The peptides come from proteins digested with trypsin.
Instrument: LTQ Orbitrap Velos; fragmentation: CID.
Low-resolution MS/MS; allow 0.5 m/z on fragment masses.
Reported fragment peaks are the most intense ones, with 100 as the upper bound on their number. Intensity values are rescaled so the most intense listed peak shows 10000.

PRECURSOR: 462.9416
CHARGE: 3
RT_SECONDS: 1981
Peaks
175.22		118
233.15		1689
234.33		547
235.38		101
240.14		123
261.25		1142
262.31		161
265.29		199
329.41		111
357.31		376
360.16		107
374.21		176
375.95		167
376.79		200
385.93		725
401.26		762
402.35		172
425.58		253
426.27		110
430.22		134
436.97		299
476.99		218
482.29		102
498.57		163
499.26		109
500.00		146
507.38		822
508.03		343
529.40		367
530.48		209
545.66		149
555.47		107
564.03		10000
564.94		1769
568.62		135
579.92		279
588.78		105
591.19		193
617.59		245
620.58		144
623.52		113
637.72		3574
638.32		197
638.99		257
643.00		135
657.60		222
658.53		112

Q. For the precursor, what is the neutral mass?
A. From (m/z − 1.00728) × 3 we get 1385.803 Da.

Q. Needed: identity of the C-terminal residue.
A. Arginine, written R.

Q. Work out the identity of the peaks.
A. 401.26 = y3 +PER, 529.40 = y4 +K, 657.60 = y5 +K, 385.93 = y6²⁺ +I, 507.38 = y8²⁺ +QD, 564.03 = y9²⁺ +L, 637.72 = y10²⁺ +F, 261.25 = b2 +IF, 617.59 = b5 +LQD, 233.15 = a2, 402.35 = y3 isotope, 658.53 = y5 isotope

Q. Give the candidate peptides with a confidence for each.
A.
1) IFLQDIKKPER | 0.99

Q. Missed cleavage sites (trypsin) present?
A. The number of missed sites is 1: after K7.

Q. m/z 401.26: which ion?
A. What appears at m/z 401.26 is y3, namely the last 3 residues (PER), charge 1+.

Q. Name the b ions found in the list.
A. b2 and b5.

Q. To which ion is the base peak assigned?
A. The signal at m/z 564.03 is annotated y9²⁺: the last 9 residues (LQDIKKPER), charge 2+.